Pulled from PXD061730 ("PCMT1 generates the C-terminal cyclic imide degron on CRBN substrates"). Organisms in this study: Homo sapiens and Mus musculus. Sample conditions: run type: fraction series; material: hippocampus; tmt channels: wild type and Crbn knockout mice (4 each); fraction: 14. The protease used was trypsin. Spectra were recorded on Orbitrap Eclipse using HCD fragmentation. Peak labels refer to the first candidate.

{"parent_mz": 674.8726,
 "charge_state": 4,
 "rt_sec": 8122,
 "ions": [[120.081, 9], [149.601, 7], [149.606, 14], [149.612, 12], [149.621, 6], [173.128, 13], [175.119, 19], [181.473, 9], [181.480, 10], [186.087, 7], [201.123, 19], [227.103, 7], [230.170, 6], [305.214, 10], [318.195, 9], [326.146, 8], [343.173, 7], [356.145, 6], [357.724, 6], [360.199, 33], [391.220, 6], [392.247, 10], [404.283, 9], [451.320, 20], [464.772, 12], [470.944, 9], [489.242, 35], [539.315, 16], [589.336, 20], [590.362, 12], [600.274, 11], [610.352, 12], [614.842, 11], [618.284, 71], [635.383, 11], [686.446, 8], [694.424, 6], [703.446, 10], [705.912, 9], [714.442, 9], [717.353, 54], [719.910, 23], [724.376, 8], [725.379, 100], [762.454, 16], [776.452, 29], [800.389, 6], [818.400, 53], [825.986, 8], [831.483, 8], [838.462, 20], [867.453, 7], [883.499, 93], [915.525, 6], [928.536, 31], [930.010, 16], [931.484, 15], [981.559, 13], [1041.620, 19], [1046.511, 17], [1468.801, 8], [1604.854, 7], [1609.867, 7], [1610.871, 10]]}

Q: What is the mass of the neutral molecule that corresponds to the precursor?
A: From (m/z − 1.00728) × 4 we get 2695.461 Da.

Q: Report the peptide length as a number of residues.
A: 21 residues long.

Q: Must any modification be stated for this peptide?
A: Yes, record a TMTpro tag on the N-terminus.

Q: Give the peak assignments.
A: 120.081 immonium F | 173.128 TV-CO internal | 175.119 y(1) | 186.087 GQ internal | 201.123 TV internal | 305.214 tag ion | 343.173 y(3)-NH3 | 360.199 y(3) | 391.220 PHR internal | 392.247 b(1) | 489.242 y(4) | 539.315 b(2) | 589.336 b(13)+++ | 600.274 y(5)-H2O | 610.352 b(3) | 614.842 b(8)++ | 618.284 y(5) | 714.442 PHRPLL internal | 717.353 y(6) | 719.910 b(10)++ | 725.379 b(4) | 776.452 b(11)++ | 800.389 y(7)-H2O | 818.400 y(7) | 825.986 b(12)++ | 838.462 b(5) | 883.499 b(13)++ | 930.010 y(16)++ | 931.484 y(8) | 981.559 b(15)-H2O++ | 1046.511 y(9) | 1468.801 y(13)

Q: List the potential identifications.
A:
* [TMTpro]-SFADLPHRPLLVDLTVEEGQR (0.99)

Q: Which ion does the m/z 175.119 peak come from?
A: The ion y(1) accounts for m/z 175.119: the last residue (R), charge 1+.